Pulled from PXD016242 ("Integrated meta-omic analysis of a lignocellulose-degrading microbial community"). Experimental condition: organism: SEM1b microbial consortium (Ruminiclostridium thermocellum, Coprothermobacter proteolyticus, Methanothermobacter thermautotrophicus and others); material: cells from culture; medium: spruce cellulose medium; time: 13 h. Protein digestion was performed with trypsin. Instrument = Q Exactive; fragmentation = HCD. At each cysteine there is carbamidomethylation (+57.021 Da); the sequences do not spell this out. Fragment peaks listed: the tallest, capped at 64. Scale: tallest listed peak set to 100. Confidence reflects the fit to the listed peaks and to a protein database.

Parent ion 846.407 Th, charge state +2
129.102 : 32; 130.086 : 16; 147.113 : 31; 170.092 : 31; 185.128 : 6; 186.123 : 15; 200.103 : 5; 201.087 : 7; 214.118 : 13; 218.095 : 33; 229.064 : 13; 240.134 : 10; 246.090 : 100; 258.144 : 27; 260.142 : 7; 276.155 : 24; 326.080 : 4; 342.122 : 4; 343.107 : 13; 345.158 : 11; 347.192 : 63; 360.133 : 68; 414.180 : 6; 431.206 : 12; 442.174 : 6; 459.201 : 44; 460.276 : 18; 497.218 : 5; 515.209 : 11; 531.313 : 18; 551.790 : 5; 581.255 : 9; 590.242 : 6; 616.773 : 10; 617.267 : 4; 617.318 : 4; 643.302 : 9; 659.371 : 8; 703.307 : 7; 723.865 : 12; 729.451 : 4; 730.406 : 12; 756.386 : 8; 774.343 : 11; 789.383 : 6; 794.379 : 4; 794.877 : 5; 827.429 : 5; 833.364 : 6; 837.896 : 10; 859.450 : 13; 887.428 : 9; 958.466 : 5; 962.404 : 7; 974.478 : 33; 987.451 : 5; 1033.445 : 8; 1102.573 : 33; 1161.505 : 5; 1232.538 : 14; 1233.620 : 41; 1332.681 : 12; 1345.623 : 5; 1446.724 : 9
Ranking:
- NMNVMKDEAQAIAEK: almost certain
Modifications: none
Calculated monoisotopic mass: 1690.8018 Da
Backbone bonds with an ion: 14 of 14
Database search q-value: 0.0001
Protein match: Bifunctional glucose-6-phosphate/mannose-6-phosphate isomerase C-terminal domain-containing protein (COPRO5265_1302, B5YA06)
Protein positions: 166-180
Measured neutral mass: 1690.799 Da
Identified fragments: y1-H2O 129.102, y1-NH3 130.086, y1 147.113, int(AI) 185.128, int(NV-CO) 186.123, int(AQ) 200.103, int(EA) 201.087, int(NV) 214.118, a2 218.095, b2-NH3 229.064, b2 246.090, y2-H2O 258.144, int(MK) 260.142, y2 276.155, b3-H2O 342.122, b3-NH3 343.107, int(MNV) 345.158, y3 347.192, b3 360.133, a4 431.206, b4-NH3 442.174, b4 459.201, y4 460.276, y5 531.313, y10++ 551.790, b10++ 581.255, b5 590.242, b11++ 616.773, y6 659.371, y13++ 723.865, y7 730.406, y14++ 789.383, b7 833.364, prec-NH3++ 837.896, y8 859.450, b8 962.404, y9 974.478, b9 1033.445, y10 1102.573, b10 1161.505, b11 1232.538, y11 1233.620, y12 1332.681, b12 1345.623, y13 1446.724